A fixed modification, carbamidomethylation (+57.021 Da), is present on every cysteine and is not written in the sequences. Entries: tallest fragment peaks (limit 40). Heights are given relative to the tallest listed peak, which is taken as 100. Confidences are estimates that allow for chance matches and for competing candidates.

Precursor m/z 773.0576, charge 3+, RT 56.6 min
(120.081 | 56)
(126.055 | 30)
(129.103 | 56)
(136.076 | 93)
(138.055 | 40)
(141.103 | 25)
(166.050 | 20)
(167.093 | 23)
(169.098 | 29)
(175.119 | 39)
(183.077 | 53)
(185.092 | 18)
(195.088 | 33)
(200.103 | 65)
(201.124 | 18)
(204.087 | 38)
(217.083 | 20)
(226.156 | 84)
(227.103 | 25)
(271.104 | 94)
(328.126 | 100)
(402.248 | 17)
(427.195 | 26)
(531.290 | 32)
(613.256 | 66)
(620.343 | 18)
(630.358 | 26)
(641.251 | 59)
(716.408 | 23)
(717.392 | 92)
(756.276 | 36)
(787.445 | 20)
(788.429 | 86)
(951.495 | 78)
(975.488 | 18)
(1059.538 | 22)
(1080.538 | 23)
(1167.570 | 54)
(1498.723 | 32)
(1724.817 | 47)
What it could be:
* AQPAPKPEPSFSEYASVQ(deam)VQR	fairly confident, 95%
* AQPAPKPEPSFSEYASVQVQ(deam)R	doubtful, 5%
Modified residues: deamidation on Q18; Chemical formula: C103H157N27O34; Calculated monoisotopic mass: 2316.1386 Da; Error: +5.3 ppm; Matched intensity: 61%; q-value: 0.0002
Interpreted peaks, assuming the first:
(120.081 | 56) (Imm-F)
(126.055 | 30) (none)
(129.103 | 56) (none)
(136.076 | 93) (Imm-Y)
(138.055 | 40) (none)
(141.103 | 25) (int(PA-28))
(166.050 | 20) (none)
(167.093 | 23) (none)
(169.098 | 29) (int(PA))
(175.119 | 39) (y1)
(183.077 | 53) (b2-17)
(185.092 | 18) (int(PS))
(195.088 | 33) (none)
(200.103 | 65) (b2)
(201.124 | 18) (none)
(204.087 | 38) (none)
(217.083 | 20) (int(SE))
(226.156 | 84) (int(PK))
(227.103 | 25) (int(PE))
(271.104 | 94) (none)
(328.126 | 100) (none)
(402.248 | 17) (y3)
(427.195 | 26) (none)
(531.290 | 32) (y4)
(613.256 | 66) (none)
(620.343 | 18) (int(PAPKPE))
(630.358 | 26) (y5)
(641.251 | 59) (none)
(716.408 | 23) (none)
(717.392 | 92) (y6)
(756.276 | 36) (none)
(787.445 | 20) (none)
(788.429 | 86) (y7)
(951.495 | 78) (y8)
(975.488 | 18) (y17^2)
(1059.538 | 22) (y19^2)
(1080.538 | 23) (y9)
(1167.570 | 54) (y10)
(1498.723 | 32) (y13)
(1724.817 | 47) (y15)

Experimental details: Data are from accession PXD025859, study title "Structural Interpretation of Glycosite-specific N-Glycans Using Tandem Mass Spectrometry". Protease: trypsin. Fragmentation was carried out by HCD, with Orbitrap Fusion Lumos as the instrument.